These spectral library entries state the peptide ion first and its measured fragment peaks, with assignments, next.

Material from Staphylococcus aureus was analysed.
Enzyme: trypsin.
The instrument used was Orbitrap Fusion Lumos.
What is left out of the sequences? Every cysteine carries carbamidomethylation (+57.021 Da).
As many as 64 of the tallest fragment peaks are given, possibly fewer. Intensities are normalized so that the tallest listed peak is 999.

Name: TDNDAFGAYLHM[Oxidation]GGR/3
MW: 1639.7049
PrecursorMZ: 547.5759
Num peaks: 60
110.072 82 imm(H)
110.584 29
114.719 29
120.081 189 imm(F)
129.066 44 int GA
129.103 183
136.076 146 imm(Y)
143.118 64
145.098 48
147.113 39
171.077 176
173.055 42
175.118 33 y1
187.072 39 int DA
189.088 164 a2
196.922 41
205.099 80 int FG
211.772 41
213.050 40
215.103 46
215.139 53
217.083 227 b2
230.078 207 int DN
237.133 48
276.137 150 int AFG
287.132 75 y5(2+)
289.164 126 y3
290.173 47
292.131 55 int GAY
301.115 96 int NDA
341.070 43
345.102 87
372.198 111 y4-64
378.777 46
411.209 60
425.208 72 y7(2+)
436.199 148 y4
446.155 61 b4
509.261 237 y5-64
517.305 59
524.284 64
531.276 30
535.885 56
566.290 54
573.258 428 y5
580.278 269
607.289 69
621.336 62
622.344 153 y6-64
679.341 67
686.343 202 y6
785.408 246 y7-64
849.406 192 y7
856.440 126 y8-64
913.474 785 y9-64
920.457 87 y8
977.465 999 y9
1060.526 327
1124.539 514 y10
1195.577 244 y11
Estimated confidence: firm, 99%

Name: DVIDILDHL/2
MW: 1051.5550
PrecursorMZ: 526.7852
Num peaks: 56
110.071 52 imm(H)
136.076 21
142.086 31
156.076 14
165.055 29
169.097 26
170.081 12
182.081 34
183.113 15
185.165 11
187.108 999 a2
201.123 45 int ID-28
215.103 340 b2
225.098 24 int DH-28
229.118 94 int ID
236.067 13
251.150 31 y2-18
253.093 77 int DH
253.166 22
269.161 353 y2
271.104 17
282.181 12
295.166 17
313.187 18
321.156 11
328.187 30 b3
342.203 69 int IDI
344.144 10
348.166 18
349.152 16
366.177 100 y3-18
384.188 246 y3
434.242 14
443.214 49 b4
451.266 31
457.230 25 int DILD
479.262 86 y4-18
497.272 259 y4
507.257 11
566.294 93
570.315 13
573.340 29
592.347 37 y5-18
594.289 121
610.356 266 y5
612.299 31
644.379 23
679.376 96
686.423 27
707.373 231 y6-18
725.383 735 y6
792.459 14
820.455 85 y7-18
838.466 617 y7
921.502 11
983.769 11
Estimated confidence: firm, 99%